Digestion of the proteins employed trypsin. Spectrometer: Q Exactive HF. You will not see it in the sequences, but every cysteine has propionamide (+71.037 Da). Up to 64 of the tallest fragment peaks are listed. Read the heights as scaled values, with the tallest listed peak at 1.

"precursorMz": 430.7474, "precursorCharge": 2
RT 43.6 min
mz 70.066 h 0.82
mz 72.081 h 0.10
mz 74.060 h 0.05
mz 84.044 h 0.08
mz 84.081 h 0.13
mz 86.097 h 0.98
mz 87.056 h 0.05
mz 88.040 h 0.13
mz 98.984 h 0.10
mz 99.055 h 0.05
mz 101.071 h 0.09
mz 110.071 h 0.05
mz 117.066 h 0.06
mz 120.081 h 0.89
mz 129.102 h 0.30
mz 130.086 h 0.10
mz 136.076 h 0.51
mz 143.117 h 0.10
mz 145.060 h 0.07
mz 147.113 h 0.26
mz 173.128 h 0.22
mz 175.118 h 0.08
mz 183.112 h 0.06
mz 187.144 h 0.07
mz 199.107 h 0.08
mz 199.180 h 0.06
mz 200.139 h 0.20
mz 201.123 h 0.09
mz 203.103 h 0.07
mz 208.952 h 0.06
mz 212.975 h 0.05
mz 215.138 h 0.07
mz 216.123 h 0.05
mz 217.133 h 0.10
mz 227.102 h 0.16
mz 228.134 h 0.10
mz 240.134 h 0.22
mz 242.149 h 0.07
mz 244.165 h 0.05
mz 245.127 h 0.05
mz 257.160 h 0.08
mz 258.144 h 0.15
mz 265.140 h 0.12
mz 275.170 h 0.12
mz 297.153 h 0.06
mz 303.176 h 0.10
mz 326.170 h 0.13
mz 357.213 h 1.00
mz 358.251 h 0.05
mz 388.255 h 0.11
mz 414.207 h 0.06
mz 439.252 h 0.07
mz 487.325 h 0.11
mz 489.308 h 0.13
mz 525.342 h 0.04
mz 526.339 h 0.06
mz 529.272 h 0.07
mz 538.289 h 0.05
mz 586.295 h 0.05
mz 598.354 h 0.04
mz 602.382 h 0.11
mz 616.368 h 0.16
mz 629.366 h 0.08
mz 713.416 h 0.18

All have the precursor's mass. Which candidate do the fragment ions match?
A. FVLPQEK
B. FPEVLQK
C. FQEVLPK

Which one? B, FPEVLQK. b and y ions that find a matching peak: 3 for A, 9 for B and 4 for C.

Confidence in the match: 99%
Peak annotations: 70.066 is immonium P; 72.081 is immonium V; 84.044 is immonium E-H2O; 84.081 is immonium K-NH3; 86.097 is immonium L/I; 101.071 is immonium Q; 120.081 is immonium F; 129.102 is y1-H2O; 130.086 is y1-NH3; 147.113 is y1; 199.107 is internal PE-CO; 217.133 is a2; 227.102 is internal PE; 242.149 is internal LQ; 244.165 is y4^2; 245.127 is b2; 257.160 is y2-H2O; 258.144 is y2-NH3; 275.170 is y2; 326.170 is internal PEV; 357.213 is y6^2; 388.255 is y3; 439.252 is internal PEVL; 487.325 is y4; 598.354 is y5-H2O; 616.368 is y5; 713.416 is y6